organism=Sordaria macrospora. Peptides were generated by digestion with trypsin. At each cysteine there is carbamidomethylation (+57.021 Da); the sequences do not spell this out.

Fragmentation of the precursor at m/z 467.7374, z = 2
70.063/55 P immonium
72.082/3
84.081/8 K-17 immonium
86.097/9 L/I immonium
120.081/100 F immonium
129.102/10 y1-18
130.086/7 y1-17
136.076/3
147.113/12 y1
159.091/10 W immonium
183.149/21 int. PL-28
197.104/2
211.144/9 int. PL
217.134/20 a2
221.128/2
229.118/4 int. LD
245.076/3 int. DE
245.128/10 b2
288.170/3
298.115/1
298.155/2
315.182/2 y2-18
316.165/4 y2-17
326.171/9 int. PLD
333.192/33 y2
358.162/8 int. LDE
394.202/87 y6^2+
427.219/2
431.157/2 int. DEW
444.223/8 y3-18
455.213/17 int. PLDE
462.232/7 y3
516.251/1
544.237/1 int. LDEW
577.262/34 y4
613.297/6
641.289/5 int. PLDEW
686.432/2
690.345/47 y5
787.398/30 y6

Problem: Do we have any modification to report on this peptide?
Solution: No, none to report.

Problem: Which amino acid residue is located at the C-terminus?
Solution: K, lysine.

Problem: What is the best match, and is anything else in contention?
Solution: FPLDEWK (confidence 99%)

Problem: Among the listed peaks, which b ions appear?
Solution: b2.

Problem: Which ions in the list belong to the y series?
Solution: y1, y2, y3, y4, y5 and y6.